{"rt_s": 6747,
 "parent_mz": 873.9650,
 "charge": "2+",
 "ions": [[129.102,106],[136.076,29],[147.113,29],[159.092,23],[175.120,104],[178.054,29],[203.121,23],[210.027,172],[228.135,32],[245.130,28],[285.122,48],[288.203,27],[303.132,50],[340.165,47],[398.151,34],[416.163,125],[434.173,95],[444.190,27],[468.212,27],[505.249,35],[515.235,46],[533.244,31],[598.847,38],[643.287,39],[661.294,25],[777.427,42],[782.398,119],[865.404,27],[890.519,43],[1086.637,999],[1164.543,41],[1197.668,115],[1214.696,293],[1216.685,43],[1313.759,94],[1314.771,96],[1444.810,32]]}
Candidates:
1) ASGSMVQPVINEVFLR, confident
Mass error: +1.1 ppm; Bonds covered: 8 of 15; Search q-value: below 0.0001; Residues whose order the peaks leave open: A1-S4, P8-V9, N11-F14
Ions assigned: y1 (175.120), VQ internal (228.135), b4-H2O (285.122), y2 (288.203), b4 (303.132), b5-H2O (416.163), b5 (434.173), a6 (505.249), b6-H2O (515.235), b6 (533.244), y10-H2O^2 (598.847), b7-H2O (643.287), b7 (661.294), y6 (777.427), y7 (890.519), y9 (1086.637), y10-NH3 (1197.668), y10 (1214.696), y11 (1313.759), y11 M+1 (1314.771), y12 (1444.810)

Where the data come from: Protease: trypsin. Data acquired on Q Exactive.